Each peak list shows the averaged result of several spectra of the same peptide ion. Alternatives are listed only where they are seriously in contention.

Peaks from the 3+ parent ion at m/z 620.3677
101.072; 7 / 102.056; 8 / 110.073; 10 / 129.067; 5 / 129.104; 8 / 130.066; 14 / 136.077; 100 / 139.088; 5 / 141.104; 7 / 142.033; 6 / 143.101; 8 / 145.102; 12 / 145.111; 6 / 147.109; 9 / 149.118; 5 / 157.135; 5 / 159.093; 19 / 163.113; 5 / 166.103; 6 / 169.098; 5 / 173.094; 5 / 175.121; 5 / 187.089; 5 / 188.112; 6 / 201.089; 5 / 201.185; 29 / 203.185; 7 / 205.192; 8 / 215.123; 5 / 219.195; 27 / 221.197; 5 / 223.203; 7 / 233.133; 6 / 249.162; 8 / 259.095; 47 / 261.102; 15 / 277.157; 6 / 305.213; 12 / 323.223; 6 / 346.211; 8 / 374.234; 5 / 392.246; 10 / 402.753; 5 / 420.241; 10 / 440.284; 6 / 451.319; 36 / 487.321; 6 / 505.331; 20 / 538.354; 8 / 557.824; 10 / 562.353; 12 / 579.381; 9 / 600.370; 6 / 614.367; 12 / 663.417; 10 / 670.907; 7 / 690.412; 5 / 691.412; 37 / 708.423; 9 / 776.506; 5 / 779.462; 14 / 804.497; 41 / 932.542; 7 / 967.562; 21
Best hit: [iTRAQ8plex]-SLWLYLAEQK[iTRAQ8plex]
Confidence: 99%
PTMs: an iTRAQ 8-plex tag on the N-terminus and an iTRAQ 8-plex tag on K10
Molecular formula: C74[13C]14H139N19[15N]2O22
Intensity explained: 53%
Cleavages seen: 9 of 9
Protein match: Lipoprotein NlpI (nlpI, P0AFB1)
Protein positions: 167-176
Annotation: 101.072 = immonium Q | 102.056 = immonium E | 136.077 = immonium Y | 159.093 = immonium W | 173.094 = internal AE-CO | 201.089 = internal AE | 249.162 = internal LY-CO | 277.157 = internal LY | 305.213 = intact tag | 392.246 = b1+ | 451.319 = y1+ | 487.321 = b2-H2O+ | 505.331 = b2+ | 562.353 = y2-NH3+ | 579.381 = y2+ | 614.367 = precursor-H2O+++ | 663.417 = a3+ | 690.412 = y3-H2O+ | 691.412 = b3+ | 708.423 = y3+ | 776.506 = a4+ | 779.462 = y4+ | 804.497 = b4+ | 967.562 = b5+

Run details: The sample under study is from Escherichia coli. Fragmentation: HCD.